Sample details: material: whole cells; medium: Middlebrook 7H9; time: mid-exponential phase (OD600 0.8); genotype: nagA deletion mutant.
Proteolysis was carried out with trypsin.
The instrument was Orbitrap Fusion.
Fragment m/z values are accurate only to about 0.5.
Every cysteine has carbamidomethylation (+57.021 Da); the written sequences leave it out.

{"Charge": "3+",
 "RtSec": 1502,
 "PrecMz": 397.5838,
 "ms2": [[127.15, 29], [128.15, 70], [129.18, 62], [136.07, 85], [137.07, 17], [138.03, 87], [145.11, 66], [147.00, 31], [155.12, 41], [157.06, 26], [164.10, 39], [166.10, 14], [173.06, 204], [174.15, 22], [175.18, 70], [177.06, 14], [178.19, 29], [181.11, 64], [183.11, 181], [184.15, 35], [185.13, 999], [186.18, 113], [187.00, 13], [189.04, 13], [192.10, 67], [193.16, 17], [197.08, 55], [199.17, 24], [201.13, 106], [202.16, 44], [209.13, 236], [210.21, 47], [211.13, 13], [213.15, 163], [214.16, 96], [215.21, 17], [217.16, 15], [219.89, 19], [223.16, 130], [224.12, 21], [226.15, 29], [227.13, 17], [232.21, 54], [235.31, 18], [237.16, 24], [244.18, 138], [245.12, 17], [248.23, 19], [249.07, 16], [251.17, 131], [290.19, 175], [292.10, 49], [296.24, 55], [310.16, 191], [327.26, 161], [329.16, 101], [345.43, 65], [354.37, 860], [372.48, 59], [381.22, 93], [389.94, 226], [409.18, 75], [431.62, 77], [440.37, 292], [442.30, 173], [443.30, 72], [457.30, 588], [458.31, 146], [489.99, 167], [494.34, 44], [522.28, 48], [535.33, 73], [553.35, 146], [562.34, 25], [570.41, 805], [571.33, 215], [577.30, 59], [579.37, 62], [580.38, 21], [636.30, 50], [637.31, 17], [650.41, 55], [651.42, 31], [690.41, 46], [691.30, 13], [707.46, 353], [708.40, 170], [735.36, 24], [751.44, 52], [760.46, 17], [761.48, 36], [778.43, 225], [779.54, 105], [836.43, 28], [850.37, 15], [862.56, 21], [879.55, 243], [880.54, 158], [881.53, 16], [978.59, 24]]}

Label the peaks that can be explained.
185.13	a2
213.15	b2
226.15	y2-H2O
244.18	y2
327.26	y9+++
354.37	y6++
389.94	y7++
440.37	y8++ or y4-NH3
457.30	y4
458.31	y4 M+1
489.99	y9++
553.35	y5-NH3
570.41	y5
571.33	y5 M+1
707.46	y6
708.40	y6 M+1
761.48	y7-NH3
778.43	y7
779.54	y7 M+1
879.55	y8
880.54	y8 M+1
978.59	y9

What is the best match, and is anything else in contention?
VIVTAHLGRPK
Est. probability: 99%
Also possible: n/a